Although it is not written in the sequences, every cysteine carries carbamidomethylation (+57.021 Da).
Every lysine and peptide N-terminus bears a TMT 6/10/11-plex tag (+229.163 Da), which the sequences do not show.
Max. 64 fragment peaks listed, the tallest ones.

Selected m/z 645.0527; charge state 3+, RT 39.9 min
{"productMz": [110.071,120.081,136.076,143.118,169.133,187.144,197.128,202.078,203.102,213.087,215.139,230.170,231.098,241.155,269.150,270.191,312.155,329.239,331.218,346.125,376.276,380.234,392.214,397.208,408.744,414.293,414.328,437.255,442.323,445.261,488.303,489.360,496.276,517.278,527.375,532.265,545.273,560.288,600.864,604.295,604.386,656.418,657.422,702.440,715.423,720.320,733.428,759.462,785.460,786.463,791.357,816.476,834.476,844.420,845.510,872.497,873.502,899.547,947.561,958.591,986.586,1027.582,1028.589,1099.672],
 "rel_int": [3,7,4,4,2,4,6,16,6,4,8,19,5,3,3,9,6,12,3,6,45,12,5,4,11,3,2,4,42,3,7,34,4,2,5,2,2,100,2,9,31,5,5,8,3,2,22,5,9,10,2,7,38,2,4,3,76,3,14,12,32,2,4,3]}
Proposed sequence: VIPYGGGIITEDIK [99%]
Modified residues: only the fixed ones
Formula: C84[13C]8H151N17[15N]2O25
Monoisotopic mass: 1932.1338 Da
Neutral mass: 1932.136 Da
Cleavage: one end was not made by the enzyme
Interpreted peaks:
mz,ion
136.076,immonium Y
187.144,int. IT-CO
197.128,int. IT-H2O
203.102,int. TE-CO
213.087,int. TE-H2O
215.139,int. IT
230.170,cleaved tag
231.098,int. TE
329.239,b1
346.125,int. TED
376.276,y1
414.328,a2
442.323,b2
489.360,y2
545.273,int. PYGGGI
604.386,y3
702.440,b4
715.423,y4-H2O
733.428,y4
759.462,b5
816.476,b6
834.476,y5
845.510,a7
873.502,b7
947.561,y6
958.591,a8
986.586,b8
1099.672,b9

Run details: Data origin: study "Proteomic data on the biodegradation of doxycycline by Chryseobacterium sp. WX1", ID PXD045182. The origin of the sample is Chryseobacterium sp. P567. The peptides come from proteins digested with trypsin. Acquisition details: instrument Orbitrap Exploris 480, fragmentation HCD.